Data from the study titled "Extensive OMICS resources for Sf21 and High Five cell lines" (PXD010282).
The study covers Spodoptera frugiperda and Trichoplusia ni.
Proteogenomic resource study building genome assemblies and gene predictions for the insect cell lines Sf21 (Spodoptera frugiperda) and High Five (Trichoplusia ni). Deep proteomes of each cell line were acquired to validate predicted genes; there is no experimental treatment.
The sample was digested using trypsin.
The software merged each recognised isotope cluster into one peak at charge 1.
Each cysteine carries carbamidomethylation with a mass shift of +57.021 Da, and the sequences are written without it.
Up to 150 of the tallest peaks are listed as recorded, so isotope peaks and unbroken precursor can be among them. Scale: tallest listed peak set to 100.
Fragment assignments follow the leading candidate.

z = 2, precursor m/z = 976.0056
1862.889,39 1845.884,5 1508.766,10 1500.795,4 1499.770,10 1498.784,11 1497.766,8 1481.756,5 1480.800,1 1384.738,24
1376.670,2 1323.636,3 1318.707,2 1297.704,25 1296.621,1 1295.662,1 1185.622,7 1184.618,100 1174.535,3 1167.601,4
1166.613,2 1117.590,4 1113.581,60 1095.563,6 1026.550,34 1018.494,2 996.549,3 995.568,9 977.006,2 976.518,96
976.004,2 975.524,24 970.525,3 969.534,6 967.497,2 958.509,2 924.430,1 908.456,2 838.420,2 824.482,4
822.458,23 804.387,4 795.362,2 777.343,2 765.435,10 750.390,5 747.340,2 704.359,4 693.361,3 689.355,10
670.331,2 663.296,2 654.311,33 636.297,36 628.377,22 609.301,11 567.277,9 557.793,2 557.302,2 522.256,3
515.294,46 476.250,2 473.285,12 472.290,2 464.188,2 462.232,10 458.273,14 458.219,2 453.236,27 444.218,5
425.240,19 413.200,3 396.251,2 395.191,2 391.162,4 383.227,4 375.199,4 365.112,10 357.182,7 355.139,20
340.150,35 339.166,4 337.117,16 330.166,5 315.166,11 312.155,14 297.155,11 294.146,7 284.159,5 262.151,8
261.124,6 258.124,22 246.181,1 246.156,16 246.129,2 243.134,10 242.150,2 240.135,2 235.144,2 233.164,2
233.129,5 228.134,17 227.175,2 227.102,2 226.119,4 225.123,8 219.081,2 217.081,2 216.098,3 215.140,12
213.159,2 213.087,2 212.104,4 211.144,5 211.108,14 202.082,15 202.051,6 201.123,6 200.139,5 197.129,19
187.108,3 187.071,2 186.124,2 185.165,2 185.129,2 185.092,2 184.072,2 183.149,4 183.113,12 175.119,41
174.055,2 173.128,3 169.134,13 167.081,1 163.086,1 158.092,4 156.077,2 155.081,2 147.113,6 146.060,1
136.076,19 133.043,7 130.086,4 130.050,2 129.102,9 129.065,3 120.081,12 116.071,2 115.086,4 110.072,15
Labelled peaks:
  175.119 y1 +R
  262.151 y2 +S
  458.273 y4 +PV
  515.294 y5 +G
  628.377 y6 +L
  765.435 y7 +H
  822.458 y8 +G
  969.534 y9 +F
  1026.550 y10 +G
  1113.581 y11 +S
  1184.618 y12 +A
  1297.704 y13 +I
  1384.738 y14 +S
  1498.784 y15 +N
  211.108 b2 +[Gln->pyro-Glu]-QV
  340.150 b3 +E
  453.236 b4 +I
  567.277 b5 +N
  654.311 b6 +S
  1323.636 b13
  158.092 y1-NH3
  1095.563 y11-H2O
  1166.613 y12-H2O
  1167.601 y12-NH3
  1481.756 y15-NH3
  636.297 b6-H2O
  183.113 a2
  312.155 a3
  425.240 a4
  967.497 prec-NH3²⁺
  976.004 prec²⁺
  155.081 int. GP
  169.134 int. PV-CO
  173.128 int. SI-CO
  184.072 int. NS-H2O
  185.129 int. IA
  187.108 int. VS
  197.129 int. PV
  200.139 int. IN-CO
  201.123 int. SI
  202.082 int. NS
  215.140 int. EI-CO
  216.098 int. ASG
  225.123 int. EI-H2O
  228.134 int. IN
  243.134 int. EI
  284.159 int. PVS
  297.155 int. INS-H2O
  315.166 int. INS
  110.072 imm. H
  120.081 imm. F
  1185.622 y12 iso1
Best hit: [Gln->pyro-Glu]-QVEINSIASGFGHLGPVSR - 99%
Monoisotopic mass: 1949.9959 Da; Precursor neutral mass: 1949.997 Da; Residues the ladder does not order: Q1-V2, P16-V17